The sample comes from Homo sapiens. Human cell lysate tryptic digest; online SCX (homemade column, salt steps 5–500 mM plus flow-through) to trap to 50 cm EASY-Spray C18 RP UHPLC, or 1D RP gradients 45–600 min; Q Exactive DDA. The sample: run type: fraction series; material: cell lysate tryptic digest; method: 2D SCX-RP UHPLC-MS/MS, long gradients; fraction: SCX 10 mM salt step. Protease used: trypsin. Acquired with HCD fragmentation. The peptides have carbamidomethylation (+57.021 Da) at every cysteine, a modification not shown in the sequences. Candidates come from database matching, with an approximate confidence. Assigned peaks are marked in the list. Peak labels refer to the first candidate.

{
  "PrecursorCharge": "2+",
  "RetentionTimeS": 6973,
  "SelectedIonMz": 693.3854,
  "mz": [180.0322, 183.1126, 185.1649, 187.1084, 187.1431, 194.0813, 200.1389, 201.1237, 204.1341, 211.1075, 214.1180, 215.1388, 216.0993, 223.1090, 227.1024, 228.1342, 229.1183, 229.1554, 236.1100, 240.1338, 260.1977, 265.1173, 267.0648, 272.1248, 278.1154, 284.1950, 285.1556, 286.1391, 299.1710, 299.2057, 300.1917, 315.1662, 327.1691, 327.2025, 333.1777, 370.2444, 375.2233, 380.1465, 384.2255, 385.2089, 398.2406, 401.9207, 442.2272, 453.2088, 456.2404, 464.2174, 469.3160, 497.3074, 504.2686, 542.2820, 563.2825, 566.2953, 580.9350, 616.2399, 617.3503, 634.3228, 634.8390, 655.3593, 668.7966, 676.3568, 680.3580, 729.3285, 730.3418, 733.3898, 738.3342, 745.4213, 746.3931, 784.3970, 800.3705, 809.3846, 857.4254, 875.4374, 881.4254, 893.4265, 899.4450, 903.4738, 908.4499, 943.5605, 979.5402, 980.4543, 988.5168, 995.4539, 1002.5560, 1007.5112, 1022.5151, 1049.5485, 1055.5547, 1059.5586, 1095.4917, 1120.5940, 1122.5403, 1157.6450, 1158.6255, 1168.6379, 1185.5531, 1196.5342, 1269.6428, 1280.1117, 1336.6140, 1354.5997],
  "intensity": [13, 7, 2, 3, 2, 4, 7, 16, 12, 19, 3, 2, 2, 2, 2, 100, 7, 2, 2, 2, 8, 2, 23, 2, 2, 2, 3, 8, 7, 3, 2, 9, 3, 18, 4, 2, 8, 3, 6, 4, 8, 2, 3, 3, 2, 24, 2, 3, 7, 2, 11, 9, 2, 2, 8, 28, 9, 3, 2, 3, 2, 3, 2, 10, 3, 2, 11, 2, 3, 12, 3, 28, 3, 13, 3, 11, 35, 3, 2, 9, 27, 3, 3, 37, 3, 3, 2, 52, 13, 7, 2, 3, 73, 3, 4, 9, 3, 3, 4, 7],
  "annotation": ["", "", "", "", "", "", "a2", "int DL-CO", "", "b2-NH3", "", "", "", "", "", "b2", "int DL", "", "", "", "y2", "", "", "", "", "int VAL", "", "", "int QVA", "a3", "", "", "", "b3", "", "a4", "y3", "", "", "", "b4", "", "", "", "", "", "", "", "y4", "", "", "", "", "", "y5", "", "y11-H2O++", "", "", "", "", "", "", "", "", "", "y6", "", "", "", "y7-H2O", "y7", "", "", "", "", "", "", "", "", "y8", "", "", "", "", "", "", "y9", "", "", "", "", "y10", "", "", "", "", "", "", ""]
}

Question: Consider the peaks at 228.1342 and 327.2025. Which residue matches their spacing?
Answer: The step is 99.0683; valine (V) has residue mass 99.0684 and matches it.

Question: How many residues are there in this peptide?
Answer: Peptide length = 12 residues.

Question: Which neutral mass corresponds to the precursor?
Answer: Multiplying (m/z − 1.00728) by 2 gives a neutral mass of 1384.756 Da.

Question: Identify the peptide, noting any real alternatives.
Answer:
1) VQVALEELQ(+0.98)DLK 99%

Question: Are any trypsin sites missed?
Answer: None were missed.

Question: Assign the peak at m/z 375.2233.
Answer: Peak m/z 375.2233 -> y3: the last 3 residues (DLK), charge 1+.

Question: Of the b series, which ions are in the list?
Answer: b2, b3 and b4.

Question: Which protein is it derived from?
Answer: Cytoplasmic dynein 1 heavy chain 1 (DYNC1H1, Q14204), residues 1319 to 1330.